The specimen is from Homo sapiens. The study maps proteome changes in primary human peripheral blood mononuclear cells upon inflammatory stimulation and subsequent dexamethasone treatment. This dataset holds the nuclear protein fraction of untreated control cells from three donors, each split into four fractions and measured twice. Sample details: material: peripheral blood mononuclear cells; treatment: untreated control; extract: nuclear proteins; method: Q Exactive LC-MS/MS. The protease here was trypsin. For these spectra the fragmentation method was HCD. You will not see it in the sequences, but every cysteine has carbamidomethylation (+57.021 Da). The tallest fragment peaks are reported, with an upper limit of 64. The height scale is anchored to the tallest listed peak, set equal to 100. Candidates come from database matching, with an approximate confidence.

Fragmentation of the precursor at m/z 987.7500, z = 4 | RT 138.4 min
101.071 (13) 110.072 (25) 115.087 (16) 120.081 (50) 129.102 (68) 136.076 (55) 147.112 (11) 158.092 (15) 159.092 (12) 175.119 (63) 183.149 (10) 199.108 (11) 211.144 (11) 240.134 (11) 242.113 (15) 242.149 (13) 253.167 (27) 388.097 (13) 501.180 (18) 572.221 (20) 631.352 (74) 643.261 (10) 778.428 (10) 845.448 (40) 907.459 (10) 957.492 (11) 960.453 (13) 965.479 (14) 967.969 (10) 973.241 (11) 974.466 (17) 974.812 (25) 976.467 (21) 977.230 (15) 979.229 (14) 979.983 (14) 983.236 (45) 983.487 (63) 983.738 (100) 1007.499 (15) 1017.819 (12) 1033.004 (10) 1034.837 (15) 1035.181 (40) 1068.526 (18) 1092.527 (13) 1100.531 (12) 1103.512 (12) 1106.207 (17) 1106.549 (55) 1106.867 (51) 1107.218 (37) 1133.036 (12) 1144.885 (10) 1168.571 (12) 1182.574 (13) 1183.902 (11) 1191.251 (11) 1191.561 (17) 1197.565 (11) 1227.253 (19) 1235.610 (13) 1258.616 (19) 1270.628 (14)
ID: LREKLQEEMLQREEAEN[+0.9840]TLQSFRQDVDNASLAR
Certainty: 25%
Lower-ranked matches: LREKLQEEMLQREEAENTLQ[+0.9840]SFRQDVDNASLAR [20%]; LREKLQEEMLQREEAENTLQSFRQDVDNASLAR picked at isotope +1 [15%]; LREKLQEEMLQ[+0.9840]REEAENTLQSFRQDVDNASLAR [10%]
Measured neutral mass: 3946.971 Da
Peak annotations under the best match: 983.738 [precursor-NH3 4+ isotope], 631.352 [y6], 175.119 [y1], 983.487 [precursor-NH3 4+], 1106.549 [b27 3+], 120.081 [imm(F)], 983.236 [precursor-H2O 4+], 845.448 [y8], 1035.181 [b25 3+], 253.167 [b2-NH3], 974.812 [y25 3+], 1258.616 [b32 3+], 1068.526 [y19 2+], 158.092 [y1-NH3], 1270.628 [b21-NH3 2+], 1235.610 [b20 2+], 101.071 [imm(Q)], 242.149 [int. LQ], 1103.512 [y28 3+], 1017.819 [y26 3+], 1133.036 [y20 2+], 1197.565 [y21 2+], 1183.902 [y30 3+], 1033.004 [y18 2+]